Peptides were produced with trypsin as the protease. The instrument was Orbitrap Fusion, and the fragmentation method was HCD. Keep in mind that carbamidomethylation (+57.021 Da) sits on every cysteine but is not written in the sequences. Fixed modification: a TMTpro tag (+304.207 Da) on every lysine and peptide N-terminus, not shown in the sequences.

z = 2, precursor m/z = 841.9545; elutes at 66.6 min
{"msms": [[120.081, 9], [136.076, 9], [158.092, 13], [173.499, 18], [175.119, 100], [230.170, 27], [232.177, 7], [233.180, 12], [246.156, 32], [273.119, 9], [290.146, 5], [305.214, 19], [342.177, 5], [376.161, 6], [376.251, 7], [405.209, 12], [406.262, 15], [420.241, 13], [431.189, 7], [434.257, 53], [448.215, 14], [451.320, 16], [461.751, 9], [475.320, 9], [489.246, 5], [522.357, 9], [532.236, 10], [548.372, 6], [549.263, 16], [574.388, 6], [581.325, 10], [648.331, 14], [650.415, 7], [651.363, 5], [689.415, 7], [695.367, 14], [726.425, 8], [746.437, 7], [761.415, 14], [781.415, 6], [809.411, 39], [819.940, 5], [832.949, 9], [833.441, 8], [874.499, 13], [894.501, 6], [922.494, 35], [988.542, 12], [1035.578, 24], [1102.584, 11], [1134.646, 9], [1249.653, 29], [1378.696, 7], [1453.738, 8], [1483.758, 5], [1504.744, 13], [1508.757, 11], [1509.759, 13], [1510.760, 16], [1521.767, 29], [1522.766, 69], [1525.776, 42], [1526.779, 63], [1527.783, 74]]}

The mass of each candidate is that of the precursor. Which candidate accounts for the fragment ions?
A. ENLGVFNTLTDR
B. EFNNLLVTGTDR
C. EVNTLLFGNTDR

B, sequence EFNNLLVTGTDR.

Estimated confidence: 99%
Assignments: 175.119 is y1 | 434.257 is b1 | 809.411 is b4 | 922.494 is b5 | 1249.653 is y11 | 1035.578 is b6 | 305.214 is intact tag | 549.263 is y5 | 406.262 is a1 | 695.367 is b3 | 761.415 is y7 | 648.331 is y6 | 448.215 is y4 | 158.092 is y1-NH3 | 874.499 is y8 | 988.542 is y9 | 1102.584 is y10 | 532.236 is y5-NH3 | 581.325 is b2 | 273.119 is y2-NH3 | 1134.646 is b7 | 832.949 is parent-H2O++ | 120.081 is imm. F | 833.441 is parent-NH3++ | 431.189 is y4-NH3 | 894.501 is a5 | 781.415 is a4 | 376.161 is internal FNN | 290.146 is y2 | 342.177 is internal NNL | 489.246 is internal FNNL